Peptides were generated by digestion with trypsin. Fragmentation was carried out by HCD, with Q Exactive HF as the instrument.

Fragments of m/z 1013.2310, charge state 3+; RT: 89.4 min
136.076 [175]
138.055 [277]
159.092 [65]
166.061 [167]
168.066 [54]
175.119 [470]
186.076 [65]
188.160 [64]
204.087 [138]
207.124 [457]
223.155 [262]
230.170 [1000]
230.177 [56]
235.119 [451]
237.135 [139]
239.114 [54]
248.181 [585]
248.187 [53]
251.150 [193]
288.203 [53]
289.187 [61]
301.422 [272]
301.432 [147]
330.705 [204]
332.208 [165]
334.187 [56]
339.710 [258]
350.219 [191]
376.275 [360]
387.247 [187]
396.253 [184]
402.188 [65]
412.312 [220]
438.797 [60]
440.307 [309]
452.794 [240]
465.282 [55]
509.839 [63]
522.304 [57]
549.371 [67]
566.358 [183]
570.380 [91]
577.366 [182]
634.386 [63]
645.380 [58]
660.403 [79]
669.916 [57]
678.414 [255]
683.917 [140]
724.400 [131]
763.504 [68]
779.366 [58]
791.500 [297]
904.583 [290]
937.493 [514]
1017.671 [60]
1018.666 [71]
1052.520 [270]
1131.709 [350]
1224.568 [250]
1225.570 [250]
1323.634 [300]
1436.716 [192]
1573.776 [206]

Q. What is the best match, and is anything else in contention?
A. [+229.1629]-PIHTIILNPHVHLVGDDAAC[+57.0215]IAYIR (near certain, 99%)

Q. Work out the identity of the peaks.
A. 136.076 is imm. Y, 175.119 is y1, 207.124 is int PH-CO, 223.155 is int IH-CO, 230.170 is intact tag, 235.119 is int PH, 237.135 is int HV, 239.114 is int HT, 251.150 is int IH, 288.203 is y2, 289.187 is b3++, 330.705 is b4-H2O++, 334.187 is int PHV, 339.710 is b4++, 350.219 is int VHL, 387.247 is b5-H2O++, 396.253 is b5++, 412.312 is a2, 440.307 is b2, 452.794 is b6++, 465.282 is int IHTI, 522.304 is y4, 549.371 is a3, 566.358 is b8++, 577.366 is b3, 660.403 is b4-H2O, 678.414 is b4, 763.504 is a5, 791.500 is b5, 904.583 is b6, 937.493 is y8, 1017.671 is b7, 1018.666 is b7 isotope, 1052.520 is y9, 1131.709 is b8, 1224.568 is y11, 1225.570 is y11 isotope, 1323.634 is y12, 1436.716 is y13, 1573.776 is y14